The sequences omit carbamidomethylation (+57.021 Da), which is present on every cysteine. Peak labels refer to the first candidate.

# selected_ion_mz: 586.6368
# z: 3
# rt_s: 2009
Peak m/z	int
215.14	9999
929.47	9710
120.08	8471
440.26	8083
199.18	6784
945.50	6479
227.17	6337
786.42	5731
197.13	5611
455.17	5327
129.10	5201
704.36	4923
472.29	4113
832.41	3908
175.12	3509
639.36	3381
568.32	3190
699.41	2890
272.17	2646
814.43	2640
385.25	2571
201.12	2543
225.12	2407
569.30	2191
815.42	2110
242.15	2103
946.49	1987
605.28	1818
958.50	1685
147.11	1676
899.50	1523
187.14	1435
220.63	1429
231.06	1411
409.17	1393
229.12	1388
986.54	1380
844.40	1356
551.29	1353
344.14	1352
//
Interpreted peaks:
m/z 120.08: immonium F
m/z 175.12: y(1)
m/z 220.63: y(4)++
m/z 272.17: y(2)
m/z 440.26: y(4)
m/z 551.29: y(5)-NH3
m/z 568.32: y(5)
m/z 639.36: y(6)
m/z 786.42: y(7)
m/z 899.50: y(8)
m/z 986.54: y(9)
Rank 1: NSQVQNTSIFAQPAPR, 0.99
Chemical formula: C75H120N24O25
Cleavages seen: 8 of 15
Precursor neutral mass: 1756.889 Da
Stretches of unproven order: N1-T7, P13-A14

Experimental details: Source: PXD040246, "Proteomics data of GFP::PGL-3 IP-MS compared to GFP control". Organism: Caenorhabditis elegans. Sample details: material: embryos; treatment: heat stress (26 °C); extract: GFP-Trap immunoprecipitation. The protein sample was treated with trypsin for digestion. Instrument: Orbitrap Exploris 480; fragmentation: HCD.